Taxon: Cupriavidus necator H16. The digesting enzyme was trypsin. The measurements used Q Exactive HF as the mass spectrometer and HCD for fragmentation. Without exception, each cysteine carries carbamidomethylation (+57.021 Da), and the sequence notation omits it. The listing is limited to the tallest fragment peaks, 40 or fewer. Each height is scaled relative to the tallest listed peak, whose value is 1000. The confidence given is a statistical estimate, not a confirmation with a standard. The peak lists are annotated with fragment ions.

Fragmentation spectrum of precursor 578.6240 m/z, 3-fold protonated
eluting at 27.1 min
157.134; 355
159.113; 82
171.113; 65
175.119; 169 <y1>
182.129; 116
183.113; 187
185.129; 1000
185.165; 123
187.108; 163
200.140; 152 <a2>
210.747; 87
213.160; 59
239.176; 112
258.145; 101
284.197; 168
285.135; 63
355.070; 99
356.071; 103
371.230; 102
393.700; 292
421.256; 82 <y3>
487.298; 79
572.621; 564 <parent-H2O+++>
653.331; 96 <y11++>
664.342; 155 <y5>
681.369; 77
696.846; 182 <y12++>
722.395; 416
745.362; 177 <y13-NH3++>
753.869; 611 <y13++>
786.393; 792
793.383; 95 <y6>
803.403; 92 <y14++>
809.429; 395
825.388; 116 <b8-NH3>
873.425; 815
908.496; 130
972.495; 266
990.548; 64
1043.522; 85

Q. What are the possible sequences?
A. QVNSGRAEVENEFVR, probability 99%

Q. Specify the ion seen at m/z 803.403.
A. The signal at m/z 803.403 corresponds to y14++, namely the last 14 residues (VNSGRAEVENEFVR), charge 2+.

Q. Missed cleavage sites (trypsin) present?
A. The sequence shows 1: after R6.